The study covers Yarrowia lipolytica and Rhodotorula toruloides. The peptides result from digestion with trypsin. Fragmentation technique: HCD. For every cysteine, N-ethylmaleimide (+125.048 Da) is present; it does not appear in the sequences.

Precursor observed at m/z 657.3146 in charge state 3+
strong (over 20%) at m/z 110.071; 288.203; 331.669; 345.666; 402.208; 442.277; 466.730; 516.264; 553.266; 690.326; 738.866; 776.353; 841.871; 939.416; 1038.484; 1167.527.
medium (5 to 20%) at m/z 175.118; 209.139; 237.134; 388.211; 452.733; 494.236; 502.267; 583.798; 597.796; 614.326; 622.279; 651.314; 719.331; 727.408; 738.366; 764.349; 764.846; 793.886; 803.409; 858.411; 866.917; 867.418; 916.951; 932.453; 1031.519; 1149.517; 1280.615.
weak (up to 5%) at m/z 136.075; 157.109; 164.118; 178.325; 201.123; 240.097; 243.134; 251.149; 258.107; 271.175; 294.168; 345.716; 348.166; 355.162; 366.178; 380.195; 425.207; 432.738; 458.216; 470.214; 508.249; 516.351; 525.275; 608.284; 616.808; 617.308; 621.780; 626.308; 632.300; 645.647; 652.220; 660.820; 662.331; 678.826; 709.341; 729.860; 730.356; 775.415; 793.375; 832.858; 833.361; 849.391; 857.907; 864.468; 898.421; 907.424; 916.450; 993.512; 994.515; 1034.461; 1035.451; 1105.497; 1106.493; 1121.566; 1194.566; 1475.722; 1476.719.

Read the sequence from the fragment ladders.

Since the precursor at m/z 657.3146 has charge 3+, its neutral mass is 1968.922 Da.

y series, read from the C-terminus, beginning at water plus a proton (19.018):
y1 175.118: +156.100 = R
y2 288.203: +113.085 = L/I
y? 632.300: +344.097 = residues not identified by this step
y? 719.331: +87.031 = S
y? 776.353: +57.022 = G
y? 939.416: +163.063 = Y
y? 1038.484: +99.068 = V
y? 1167.527: +129.043 = E
y? 1280.615: +113.088 = L/I
Last y ion to MH+: 689.31 = residues not identified by this step

b ladder (N-terminus first), start = proton (1.007):
b2 294.168: +293.161 = a gap (could be H + R, in either order)
b3 425.207: +131.039 = M
b4 553.266: +128.059 = Q
b5 690.326: +137.060 = H
b6 803.409: +113.083 = L/I
b7 932.453: +129.044 = E
b8 1031.519: +99.066 = V

These steps get as far as <gap 293.161>MQHLEVYGS<gap 344.097>LR, leaving the gaps open. Each L may be isoleucine.

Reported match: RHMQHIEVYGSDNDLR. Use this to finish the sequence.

RH accounts for the 293.161 gap (calc. 293.160).
DND accounts for the 344.097 gap (calc. 344.097).
Peptide mass: 1968.922 Da (calculated).

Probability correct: 0.99
Peak labels: 110.07 [immonium H] | 136.08 [immonium Y] | 157.11 [y1-H2O] | 175.12 [y1] | 243.13 [IE internal] | 251.15 [HI internal] | 271.18 [y2-NH3] | 288.20 [y2] | 294.17 [b2] | 345.67 [b5(2+)] | 380.20 [HIE internal] | 402.21 [b6(2+)] | 425.21 [b3] | 458.22 [b7-NH3(2+)] | 466.73 [b7(2+)] | 470.21 [y8(2+)] | 508.25 [QHIE internal] | 516.26 [b8(2+)] | 525.28 [a4] | 553.27 [b4] | 597.80 [b9(2+)] | 626.31 [b10(2+)] | 632.30 [y5] | 651.31 [precursor-H2O(3+)] | 660.82 [b11-H2O(2+)] | 662.33 [a5] | 690.33 [b5] | 709.34 [y12(2+)] | 719.33 [y6] | 775.42 [a6] | 776.35 [y7] | 803.41 [b6] | 832.86 [b14-H2O(2+)] | 833.36 [b14-NH3(2+)] | 841.87 [b14(2+)] | 898.42 [b15(2+)] | 907.42 [y15(2+)] | 932.45 [b7] | 939.42 [y8] | 1031.52 [b8] | 1038.48 [y9] | 1149.52 [y10-H2O] | 1167.53 [y10] | 1280.62 [y11]
Another precursor seems to contribute: HVEQPEQQEHLGDGPIR (3+), giving 237.13 [b2] | 366.18 [b3] | 442.28 [y4] | 494.24 [b4] | 614.33 [y6] | 727.41 [y7] | 864.47 [y8] | 993.51 [y9] | 1105.50 [b9] | 1121.57 [y10] | 1475.72 [y13]